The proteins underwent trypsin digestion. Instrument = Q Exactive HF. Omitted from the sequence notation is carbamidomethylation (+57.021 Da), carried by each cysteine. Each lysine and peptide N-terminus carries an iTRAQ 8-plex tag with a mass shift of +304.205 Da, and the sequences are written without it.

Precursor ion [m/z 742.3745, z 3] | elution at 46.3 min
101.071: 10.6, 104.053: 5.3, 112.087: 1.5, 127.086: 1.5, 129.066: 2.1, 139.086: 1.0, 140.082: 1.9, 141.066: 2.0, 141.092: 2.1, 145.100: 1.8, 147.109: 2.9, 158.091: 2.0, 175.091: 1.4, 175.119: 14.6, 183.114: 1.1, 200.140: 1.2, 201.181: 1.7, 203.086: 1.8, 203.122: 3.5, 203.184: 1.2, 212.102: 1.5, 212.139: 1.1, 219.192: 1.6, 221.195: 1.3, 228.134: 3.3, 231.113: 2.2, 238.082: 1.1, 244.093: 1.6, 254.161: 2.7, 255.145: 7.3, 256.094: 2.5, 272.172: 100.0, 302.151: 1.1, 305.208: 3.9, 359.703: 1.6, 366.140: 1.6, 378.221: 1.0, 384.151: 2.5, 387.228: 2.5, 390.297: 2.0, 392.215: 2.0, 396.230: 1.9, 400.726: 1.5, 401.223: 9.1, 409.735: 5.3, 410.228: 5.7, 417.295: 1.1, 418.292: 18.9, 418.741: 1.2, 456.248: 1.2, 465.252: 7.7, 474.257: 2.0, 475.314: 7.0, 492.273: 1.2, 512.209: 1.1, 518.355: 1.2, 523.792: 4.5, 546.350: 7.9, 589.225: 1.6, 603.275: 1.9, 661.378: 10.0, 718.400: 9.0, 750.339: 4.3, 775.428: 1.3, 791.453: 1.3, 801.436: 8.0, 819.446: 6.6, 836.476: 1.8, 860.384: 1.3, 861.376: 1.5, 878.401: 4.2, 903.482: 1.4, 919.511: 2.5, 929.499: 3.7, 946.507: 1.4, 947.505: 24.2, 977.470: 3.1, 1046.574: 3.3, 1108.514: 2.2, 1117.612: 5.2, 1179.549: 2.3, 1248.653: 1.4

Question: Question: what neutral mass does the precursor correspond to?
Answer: The calculation (m/z − 1.00728) × 3 returns 2224.102 Da.

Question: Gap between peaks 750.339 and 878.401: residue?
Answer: They sit 128.062 apart, and that matches glutamine (Q) (residue mass 128.059).

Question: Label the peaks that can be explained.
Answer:
y2: 272.172
b7: 947.505
b1: 418.292
y1: 175.119
Q immonium: 101.071
b4: 661.378
internal VAMV: 401.223
b5: 718.400
b6-H2O: 801.436
b3: 546.350
y2-NH3: 255.145
b2: 475.314
b6: 819.446
M immonium: 104.053
b9: 1117.612
y6: 750.339
y7: 878.401
b7-H2O: 929.499
internal MV-CO: 203.122
b8: 1046.574
internal QV: 228.134
y8: 977.470
y2-H2O: 254.161
a7: 919.511
y10: 1179.549
internal MV: 231.113
y9: 1108.514
internal GA: 129.066
y1-NH3: 158.091
a1: 390.297
y5: 603.275
internal AM: 203.086
internal GAD: 244.093
R-NH3 immonium: 112.087
y7-NH3: 861.376
b10: 1248.653
internal AM-CO: 175.091
y7-H2O: 860.384
a6: 791.453
internal QV-CO: 200.140
a3: 518.355
internal VAM: 302.151

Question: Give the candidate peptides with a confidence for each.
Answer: IGADGTQVAMVQFTDDPR - 99%

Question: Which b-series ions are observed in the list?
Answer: b1, b2, b3, b4, b5, b6, b7, b8, b9 and b10.

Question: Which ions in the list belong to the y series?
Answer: y1, y2, y5, y6, y7, y8, y9 and y10.

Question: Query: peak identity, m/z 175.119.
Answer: The peak at m/z 175.119 belongs to y1, i.e. the last residue (R), charge 1+.